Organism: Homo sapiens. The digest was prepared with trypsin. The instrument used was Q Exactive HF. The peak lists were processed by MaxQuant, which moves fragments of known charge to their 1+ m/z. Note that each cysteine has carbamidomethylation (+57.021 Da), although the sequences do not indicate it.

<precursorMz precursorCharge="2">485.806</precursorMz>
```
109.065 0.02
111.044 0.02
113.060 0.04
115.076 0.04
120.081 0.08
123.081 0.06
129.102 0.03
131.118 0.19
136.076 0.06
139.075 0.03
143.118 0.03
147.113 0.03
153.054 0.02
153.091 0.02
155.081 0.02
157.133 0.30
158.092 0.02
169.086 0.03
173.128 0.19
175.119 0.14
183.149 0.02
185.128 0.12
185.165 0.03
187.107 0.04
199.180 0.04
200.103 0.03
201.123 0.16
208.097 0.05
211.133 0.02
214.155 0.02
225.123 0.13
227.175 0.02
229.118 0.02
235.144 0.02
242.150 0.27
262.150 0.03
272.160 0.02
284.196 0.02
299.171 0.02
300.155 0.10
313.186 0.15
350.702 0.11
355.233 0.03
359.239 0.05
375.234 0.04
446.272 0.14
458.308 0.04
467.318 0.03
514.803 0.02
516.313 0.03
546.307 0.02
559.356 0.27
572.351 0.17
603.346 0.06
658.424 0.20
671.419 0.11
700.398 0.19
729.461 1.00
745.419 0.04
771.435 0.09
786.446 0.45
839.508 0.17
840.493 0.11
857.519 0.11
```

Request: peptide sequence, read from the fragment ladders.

Neutral precursor mass: 969.597 Da, from m/z 485.806 at charge 2+.

The y series goes from the C-terminus, and its starting value is water plus a proton (19.018):
y1 175.119: +156.101 = R
y2 262.150: +87.031 = S
y3 375.234: +113.084 = L/I
y4 446.272: +71.038 = A
y5 559.356: +113.084 = L/I
y6 658.424: +99.068 = V
y7 729.461: +71.037 = A
y8 857.519: +128.058 = Q
Remainder from the last y ion to MH+: 113.09 = L/I

b ions read from the N-terminal end; the starting point is a proton (1.007):
b2 242.150: +241.143 = maybe L/I + Q; order not shown
b3 313.186: +71.036 = A

Match = IQAVLALSR, mass (calc.) = 969.597 Da. The masses do not tell L from I, so that choice is not read from the ladders.

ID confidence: very high
Labelled peaks: {"157.133": "int LA-CO", "158.092": "y1-NH3+", "173.128": "int LS-CO", "175.119": "y1+", "185.128": "int LA", "200.103": "int QA", "201.123": "int LS", "214.155": "a2+", "225.123": "b2-NH3+", "242.150": "b2+", "262.150": "y2+", "272.160": "int ALS", "284.196": "int AVL", "299.171": "int QAV", "313.186": "b3+", "355.233": "int AVLA", "375.234": "y3+", "446.272": "y4+", "559.356": "y5+", "658.424": "y6+", "729.461": "y7+", "839.508": "y8-H2O+", "840.493": "y8-NH3+", "857.519": "y8+"}